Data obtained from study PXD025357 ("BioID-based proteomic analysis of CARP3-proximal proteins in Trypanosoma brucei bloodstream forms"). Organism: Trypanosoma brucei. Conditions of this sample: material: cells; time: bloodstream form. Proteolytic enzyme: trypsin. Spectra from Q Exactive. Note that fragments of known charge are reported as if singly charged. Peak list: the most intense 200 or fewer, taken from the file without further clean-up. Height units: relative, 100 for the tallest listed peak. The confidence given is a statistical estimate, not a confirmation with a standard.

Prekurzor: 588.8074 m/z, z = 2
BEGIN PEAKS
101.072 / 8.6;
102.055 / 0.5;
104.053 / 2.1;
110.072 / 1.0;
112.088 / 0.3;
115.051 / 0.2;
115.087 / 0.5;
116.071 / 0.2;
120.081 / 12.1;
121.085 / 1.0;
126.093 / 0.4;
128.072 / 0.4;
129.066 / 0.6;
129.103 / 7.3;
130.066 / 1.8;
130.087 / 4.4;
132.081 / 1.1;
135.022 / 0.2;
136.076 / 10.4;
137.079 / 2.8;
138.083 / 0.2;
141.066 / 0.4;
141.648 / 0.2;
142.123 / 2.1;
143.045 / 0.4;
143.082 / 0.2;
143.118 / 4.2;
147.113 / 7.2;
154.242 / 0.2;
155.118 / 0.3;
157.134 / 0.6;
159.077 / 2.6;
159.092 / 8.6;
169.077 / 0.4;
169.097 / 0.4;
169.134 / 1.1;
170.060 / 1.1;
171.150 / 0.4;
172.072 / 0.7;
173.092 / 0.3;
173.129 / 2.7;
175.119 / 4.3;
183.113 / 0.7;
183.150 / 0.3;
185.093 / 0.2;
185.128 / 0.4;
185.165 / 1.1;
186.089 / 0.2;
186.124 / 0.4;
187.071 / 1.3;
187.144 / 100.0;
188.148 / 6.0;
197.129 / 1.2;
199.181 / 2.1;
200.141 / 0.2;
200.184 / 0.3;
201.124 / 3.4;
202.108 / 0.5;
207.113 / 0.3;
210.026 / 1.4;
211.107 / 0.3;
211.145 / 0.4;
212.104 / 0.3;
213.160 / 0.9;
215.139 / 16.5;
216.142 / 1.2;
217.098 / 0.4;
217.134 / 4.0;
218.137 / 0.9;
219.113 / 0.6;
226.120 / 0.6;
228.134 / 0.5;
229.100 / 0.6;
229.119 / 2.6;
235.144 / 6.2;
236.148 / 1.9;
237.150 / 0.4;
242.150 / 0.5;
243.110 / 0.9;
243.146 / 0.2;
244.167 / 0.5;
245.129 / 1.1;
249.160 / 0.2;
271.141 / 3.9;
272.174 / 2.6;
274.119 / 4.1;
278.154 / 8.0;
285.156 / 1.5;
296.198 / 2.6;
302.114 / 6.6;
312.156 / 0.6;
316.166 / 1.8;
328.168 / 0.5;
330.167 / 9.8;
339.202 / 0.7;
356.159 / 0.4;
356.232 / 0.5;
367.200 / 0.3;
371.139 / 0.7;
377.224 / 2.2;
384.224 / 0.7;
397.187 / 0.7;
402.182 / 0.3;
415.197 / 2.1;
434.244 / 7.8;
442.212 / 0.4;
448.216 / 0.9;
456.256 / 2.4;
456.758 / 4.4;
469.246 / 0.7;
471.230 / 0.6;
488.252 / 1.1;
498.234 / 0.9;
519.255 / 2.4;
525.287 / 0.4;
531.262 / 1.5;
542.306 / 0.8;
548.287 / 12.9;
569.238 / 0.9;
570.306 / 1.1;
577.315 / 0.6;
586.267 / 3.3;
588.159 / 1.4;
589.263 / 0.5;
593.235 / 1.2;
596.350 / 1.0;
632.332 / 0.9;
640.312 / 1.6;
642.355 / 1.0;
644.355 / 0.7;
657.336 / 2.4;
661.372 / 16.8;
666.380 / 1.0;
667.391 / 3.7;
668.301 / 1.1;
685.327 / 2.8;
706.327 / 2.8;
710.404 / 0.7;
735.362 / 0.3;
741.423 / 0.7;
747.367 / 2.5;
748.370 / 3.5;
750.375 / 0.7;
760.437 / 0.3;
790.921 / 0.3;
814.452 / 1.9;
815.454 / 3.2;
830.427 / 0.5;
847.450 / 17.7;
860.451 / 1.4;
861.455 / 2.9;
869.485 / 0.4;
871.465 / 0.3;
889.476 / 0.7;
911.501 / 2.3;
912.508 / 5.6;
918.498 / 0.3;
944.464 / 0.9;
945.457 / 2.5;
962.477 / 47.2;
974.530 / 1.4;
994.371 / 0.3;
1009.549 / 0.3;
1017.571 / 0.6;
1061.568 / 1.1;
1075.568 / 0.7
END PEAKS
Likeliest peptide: TLDWLNGVMK
Confidence: confident, 99%
Other possibilities: -
Formula: C53H85N13O15S
Monoisotopic mass: 1175.6009 Da
Mass error: -0.5 ppm
Explained intensity: 63%
Bond coverage: 9 of 9
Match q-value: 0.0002
Source protein: Ubiquitin-like 1-activating enzyme E1A (Tb09.211.3610, Q38DE8)
Protein positions: 896-905
Species: Trypanosoma brucei
Residues the ladder does not order: none
Marked peaks: 104.053 -> imm M, 129.103 -> y1-H2O, 130.087 -> y1-NH3, 147.113 -> y1, 159.092 -> imm W, 172.072 -> internal-NG, 187.144 -> a2, 188.148 -> a2 isotope, 197.129 -> b2-H2O, 200.141 -> internal-LN-CO, 201.124 -> internal-LD-CO, 215.139 -> b2, 216.142 -> b2 isotope, 228.134 -> internal-LN, 229.119 -> internal-LD, 271.141 -> internal-NGV, 274.119 -> internal-DW-CO, 278.154 -> y2, 285.156 -> internal-LNG, 302.114 -> internal-DW, 312.156 -> b3-H2O, 330.167 -> b3, 377.224 -> y3, 384.224 -> internal-LNGV, 402.182 -> internal-NGVM, 415.197 -> internal-LDW, 434.244 -> y4, 498.234 -> b4-H2O, 531.262 -> y5-NH3, 548.287 -> y5, 661.372 -> y6, 830.427 -> y7-NH3, 847.450 -> y7, 944.464 -> y8-H2O, 945.457 -> y8-NH3, 962.477 -> y8, 1075.568 -> y9